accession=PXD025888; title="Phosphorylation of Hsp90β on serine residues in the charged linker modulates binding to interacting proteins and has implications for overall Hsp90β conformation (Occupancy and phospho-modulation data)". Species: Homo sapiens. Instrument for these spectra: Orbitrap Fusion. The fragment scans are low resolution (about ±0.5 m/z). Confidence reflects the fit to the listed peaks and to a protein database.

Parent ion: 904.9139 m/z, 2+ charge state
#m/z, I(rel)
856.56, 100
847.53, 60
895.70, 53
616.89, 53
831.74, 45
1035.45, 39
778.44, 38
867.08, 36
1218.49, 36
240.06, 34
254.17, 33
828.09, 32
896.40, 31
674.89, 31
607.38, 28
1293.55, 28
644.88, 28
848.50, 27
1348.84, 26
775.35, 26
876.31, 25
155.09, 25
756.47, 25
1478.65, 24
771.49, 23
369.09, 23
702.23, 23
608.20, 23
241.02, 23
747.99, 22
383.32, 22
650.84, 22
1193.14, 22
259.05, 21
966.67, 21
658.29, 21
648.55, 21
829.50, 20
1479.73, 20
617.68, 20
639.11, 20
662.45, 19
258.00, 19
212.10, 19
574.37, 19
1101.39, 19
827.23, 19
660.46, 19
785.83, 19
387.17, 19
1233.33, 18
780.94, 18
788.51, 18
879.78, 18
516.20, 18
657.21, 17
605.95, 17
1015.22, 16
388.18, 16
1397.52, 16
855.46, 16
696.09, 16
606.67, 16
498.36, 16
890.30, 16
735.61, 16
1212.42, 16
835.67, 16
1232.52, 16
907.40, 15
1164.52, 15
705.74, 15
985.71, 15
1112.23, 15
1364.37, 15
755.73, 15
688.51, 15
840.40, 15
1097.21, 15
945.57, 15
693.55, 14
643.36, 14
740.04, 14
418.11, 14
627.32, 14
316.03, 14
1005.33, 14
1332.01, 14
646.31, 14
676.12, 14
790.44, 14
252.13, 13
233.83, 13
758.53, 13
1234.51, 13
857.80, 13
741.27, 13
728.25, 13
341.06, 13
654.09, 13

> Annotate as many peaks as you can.
155.09 y1 +K(+8)
254.17 y2 +V
383.32 y3 +E
643.36 y5 +EM
907.40 y7 +K(+8)Q
1035.45 y8 +Q
1164.52 y9 +E
1293.55 y10 +E
840.40 y13^2 +QEE
258.00 b2 +EQ
387.17 b3 +E
516.20 b4 +E
778.44 b12^2
828.09 b13^2 +V
240.06 b2-H2O
369.09 b3-H2O
895.70 prec-H2O^2

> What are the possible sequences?
1. EQEEEEQK(+8)QEMEVK(+8), 99%

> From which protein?
Pinin (PNN, Q9H307), residues 352 to 365.

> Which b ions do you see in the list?
b2, b3, b4, b12 and b13.